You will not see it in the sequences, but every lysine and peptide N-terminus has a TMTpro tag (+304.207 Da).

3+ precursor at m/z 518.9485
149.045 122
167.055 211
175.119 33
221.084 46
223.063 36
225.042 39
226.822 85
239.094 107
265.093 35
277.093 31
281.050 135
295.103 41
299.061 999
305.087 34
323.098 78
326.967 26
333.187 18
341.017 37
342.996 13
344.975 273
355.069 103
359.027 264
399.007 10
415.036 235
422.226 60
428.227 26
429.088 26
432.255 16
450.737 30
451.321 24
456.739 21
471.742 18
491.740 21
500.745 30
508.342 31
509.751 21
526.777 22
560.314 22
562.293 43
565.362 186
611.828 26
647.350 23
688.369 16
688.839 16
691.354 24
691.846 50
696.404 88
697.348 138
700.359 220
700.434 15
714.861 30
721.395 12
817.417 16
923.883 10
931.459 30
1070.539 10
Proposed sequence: YRDQQGAVASR
Probability: 0.90
Modifications: only the fixed ones | Chemical formula: C59[13C]7H108N20[15N]2O21 | Theoretical neutral mass: 1553.8235 Da | Error: +0.1 ppm | Bonds covered: 8 of 10 | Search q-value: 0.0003 | Neutral mass: 1553.824 Da | Residues whose order the peaks leave open: Y1-R2, D3-Q4
Fragment annotation:
y1: 175.119
y3: 333.187
y4: 432.255
y6: 560.314
y7: 688.369
y9: 931.459
b6^2: 526.777
b7^2: 562.293
b8^2: 611.828
b9^2: 647.350
y10-NH3: 1070.539
b3-H2O: 721.395

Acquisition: Proteolysis: trypsin. Note that the instrument was Orbitrap Fusion Lumos.